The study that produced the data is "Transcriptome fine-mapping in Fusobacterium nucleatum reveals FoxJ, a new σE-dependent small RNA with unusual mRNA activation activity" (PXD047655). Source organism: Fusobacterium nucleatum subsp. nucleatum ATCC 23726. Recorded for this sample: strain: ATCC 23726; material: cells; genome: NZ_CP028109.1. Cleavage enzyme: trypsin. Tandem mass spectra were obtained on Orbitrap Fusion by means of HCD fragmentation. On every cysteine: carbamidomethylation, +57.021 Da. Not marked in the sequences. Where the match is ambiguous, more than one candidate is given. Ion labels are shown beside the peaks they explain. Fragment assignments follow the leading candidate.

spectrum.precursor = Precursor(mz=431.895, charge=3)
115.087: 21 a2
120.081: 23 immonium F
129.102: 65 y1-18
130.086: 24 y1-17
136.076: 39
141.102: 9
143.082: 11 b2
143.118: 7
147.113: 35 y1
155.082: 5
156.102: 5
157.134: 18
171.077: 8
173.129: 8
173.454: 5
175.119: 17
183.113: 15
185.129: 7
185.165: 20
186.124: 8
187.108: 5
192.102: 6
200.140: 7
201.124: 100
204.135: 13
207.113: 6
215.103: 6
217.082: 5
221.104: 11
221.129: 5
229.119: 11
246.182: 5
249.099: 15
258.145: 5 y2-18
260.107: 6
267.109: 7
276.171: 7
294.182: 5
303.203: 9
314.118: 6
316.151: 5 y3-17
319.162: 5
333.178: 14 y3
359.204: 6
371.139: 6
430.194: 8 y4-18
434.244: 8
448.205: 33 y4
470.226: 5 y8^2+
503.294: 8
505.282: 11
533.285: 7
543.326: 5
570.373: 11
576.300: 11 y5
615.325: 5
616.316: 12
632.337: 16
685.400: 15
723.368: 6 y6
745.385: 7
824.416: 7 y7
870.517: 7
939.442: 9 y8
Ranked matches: {"AAIVDTFKN[+0.9840]GEK": "99%"}
Mods: deamidation on N9
Formula: C57H92N14O20
Backbone bonds with an ion: 8 of 11
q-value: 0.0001
Protein: MORN repeat protein (HMPREF0397_0885, D5RCF0)
Position in protein: 64-75
Measured neutral mass: 1292.663 Da
Order taken from the database: I3-V4, G10-E11